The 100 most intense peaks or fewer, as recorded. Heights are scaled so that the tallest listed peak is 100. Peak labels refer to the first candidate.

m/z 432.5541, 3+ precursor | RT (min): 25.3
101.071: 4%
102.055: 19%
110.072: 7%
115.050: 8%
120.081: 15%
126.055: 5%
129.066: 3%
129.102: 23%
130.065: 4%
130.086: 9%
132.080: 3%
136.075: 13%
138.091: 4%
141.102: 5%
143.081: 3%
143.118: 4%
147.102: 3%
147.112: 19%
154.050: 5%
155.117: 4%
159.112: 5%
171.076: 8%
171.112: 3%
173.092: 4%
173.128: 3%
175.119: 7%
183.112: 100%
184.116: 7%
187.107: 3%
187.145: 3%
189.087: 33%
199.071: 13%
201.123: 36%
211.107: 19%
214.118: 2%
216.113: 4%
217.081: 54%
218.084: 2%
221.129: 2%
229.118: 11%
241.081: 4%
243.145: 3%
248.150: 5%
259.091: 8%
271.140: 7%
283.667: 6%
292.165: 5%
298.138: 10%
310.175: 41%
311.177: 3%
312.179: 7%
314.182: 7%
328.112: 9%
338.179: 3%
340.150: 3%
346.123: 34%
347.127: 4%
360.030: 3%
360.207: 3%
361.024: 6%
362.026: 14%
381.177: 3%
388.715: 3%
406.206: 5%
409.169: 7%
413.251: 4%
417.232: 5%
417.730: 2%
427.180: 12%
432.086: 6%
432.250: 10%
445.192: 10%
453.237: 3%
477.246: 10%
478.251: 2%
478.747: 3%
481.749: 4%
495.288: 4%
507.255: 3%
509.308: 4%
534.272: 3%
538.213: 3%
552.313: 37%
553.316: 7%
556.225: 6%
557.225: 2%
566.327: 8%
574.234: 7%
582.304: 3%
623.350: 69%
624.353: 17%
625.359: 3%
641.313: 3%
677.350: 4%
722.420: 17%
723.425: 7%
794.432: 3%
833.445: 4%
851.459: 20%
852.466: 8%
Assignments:
102.06 a1
129.10 y1-H2O
130.09 y1-NH3
136.08 Y immonium
143.12 VA-CO internal
147.11 y1
159.11 VS-CO internal
171.11 VA internal
187.11 VS internal
189.09 SE-CO internal
199.07 SE-H2O internal
201.12 a2
211.11 b2-H2O
217.08 SE internal
218.08 SE internal M+1
229.12 b2
241.08 EE-H2O internal
259.09 EE internal
292.17 y2-H2O
298.14 b3-H2O
310.18 y2
311.18 y2 M+1
312.18 y4^2+
314.18 AK[GG] internal
328.11 SEE-H2O internal
346.12 SEE internal
347.13 SEE internal M+1
406.21 K[GG]Y internal
413.25 VAK[GG] internal
417.23 y6-H2O^2+
417.73 y6-H2O^2+ M+1
427.18 b4-H2O
445.19 b4
477.25 AK[GG]Y internal
478.25 AK[GG]Y internal M+1
481.75 y7-H2O^2+
534.27 y8^2+
552.31 y3
553.32 y3 M+1
556.23 b5-H2O
557.23 b5-H2O M+1
574.23 b5
623.35 y4
624.35 y4 M+1
625.36 y4 M+2
722.42 y5
723.43 y5 M+1
833.45 y6-H2O
851.46 y6
852.47 y6 M+1
Interpretation: EVSEEVAK[GG]YK
How sure: 0.99
Formula: C56H90N14O21
Precursor mass error: -0.0 ppm
Cleavages seen: 7 of 9
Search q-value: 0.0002

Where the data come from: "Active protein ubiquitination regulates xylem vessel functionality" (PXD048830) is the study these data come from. Organism: Arabidopsis thaliana. Sample details: material: seedling; treatment: dexamethasone (DEX); dose: 10 uM; time: 6 h; medium: Murashige and Skoog medium; extract: ubiquitin remnant (K-ε-GG) peptide immunoprecipitation. Digestion protease: trypsin. Acquisition: HCD on Q Exactive Plus.